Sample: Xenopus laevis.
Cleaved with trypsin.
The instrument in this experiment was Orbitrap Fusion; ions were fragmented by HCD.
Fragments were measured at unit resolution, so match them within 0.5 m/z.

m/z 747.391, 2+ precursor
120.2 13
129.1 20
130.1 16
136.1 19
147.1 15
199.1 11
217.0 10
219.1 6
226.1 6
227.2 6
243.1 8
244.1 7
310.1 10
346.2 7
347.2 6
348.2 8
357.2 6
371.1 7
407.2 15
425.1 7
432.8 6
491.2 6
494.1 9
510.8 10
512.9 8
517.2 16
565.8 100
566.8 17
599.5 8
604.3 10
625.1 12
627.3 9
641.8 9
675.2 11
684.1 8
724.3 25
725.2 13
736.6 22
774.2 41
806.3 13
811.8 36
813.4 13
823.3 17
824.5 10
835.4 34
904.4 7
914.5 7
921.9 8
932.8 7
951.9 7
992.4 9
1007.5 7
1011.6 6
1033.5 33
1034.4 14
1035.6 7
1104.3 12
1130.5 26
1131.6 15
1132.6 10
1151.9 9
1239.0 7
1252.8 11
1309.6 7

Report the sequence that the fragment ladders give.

A precursor at m/z 747.391 with charge 2+ means a neutral mass of 1492.767 Da.

y ions read from the C-terminal end; the starting point is water plus a proton (19.018):
y1 147.1: +128.1 = K/Q
y2 310.1: +163.0 = Y
y3 407.2: +97.1 = P
y4 494.1: +86.9 = S
y5 625.1: +131.0 = M
y6 724.3: +99.2 = V
y7 823.3: +99.0 = V
y9 1033.5: +210.2 = possibly L/I + P (order not shown)
y10 1130.5: +97.0 = P
The whole peptide (MH+) lies 363.3 above the last y ion, matching unidentified residues

So far the sequence reads <363.3>P<210.2>VVMSPY(K/Q), with masses in place of the unread parts.

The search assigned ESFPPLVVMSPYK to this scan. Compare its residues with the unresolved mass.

363.3 Da is ESF, whose residues add up to 363.143.
210.2 Da is PL, whose residues add up to 210.137.
The whole peptide comes to 1492.764 Da, against 1492.767 measured.

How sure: 0.99
Fragment annotation: 565.8 [y10++], 1033.5 [y9], 1130.5 [y10], 724.3 [y6], 136.1 [imm(Y)], 823.3 [y7], 517.2 [y9++], 1131.6 [y10 13C], 407.2 [y3], 147.1 [y1], 1034.4 [y9 13C], 725.2 [y6 13C], 806.3 [y7-NH3], 625.1 [y5], 199.1 [b2-H2O], 824.5 [y7 13C], 217.0 [b2], 310.1 [y2], 494.1 [y4], 346.2 [b3-H2O]